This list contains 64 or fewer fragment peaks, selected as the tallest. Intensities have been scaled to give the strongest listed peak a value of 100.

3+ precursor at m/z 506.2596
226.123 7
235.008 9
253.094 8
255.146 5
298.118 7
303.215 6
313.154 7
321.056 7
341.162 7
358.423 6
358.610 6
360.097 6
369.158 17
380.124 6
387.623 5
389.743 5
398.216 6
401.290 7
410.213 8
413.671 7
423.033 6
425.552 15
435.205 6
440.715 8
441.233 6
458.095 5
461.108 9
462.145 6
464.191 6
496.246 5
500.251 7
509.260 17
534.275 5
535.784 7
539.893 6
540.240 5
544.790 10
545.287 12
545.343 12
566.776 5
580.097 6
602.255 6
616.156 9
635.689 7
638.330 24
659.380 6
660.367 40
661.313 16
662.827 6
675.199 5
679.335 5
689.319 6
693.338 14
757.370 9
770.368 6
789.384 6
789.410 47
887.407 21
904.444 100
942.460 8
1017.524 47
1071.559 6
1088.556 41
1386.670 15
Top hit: LEWAIDEDELRK - firm
PTMs: none | Elemental formula: C67H105N17O23 | Monoisotopic mass: 1515.7569 Da | Measured neutral mass: 1515.757 Da | Stretches of unproven order: L1-E2, E9-L10, R11-K12
Fragment assignments: y(2) at 303.215, y(10)+++ at 425.552, b(4) at 500.251, y(8)++ at 509.260, y(9)-H2O++ at 535.784, y(9)++ at 544.790, y(9)++ isotope at 545.287, y(4) at 545.343, y(5) at 660.367, y(11)-H2O++ at 693.338, y(6) at 789.410, y(7)-NH3 at 887.407, y(7) at 904.444, y(8) at 1017.524, y(9) at 1088.556, y(11)-NH3 at 1386.670

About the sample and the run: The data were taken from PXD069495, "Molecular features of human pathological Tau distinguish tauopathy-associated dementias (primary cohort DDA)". The sample under study is from Homo sapiens. The sample: material: cerebral cortex; clinical group: chronic traumatic encephalopathy; extract: sarkosyl-insoluble fraction. Protease used: trypsin. Instrument used: timsTOF Pro.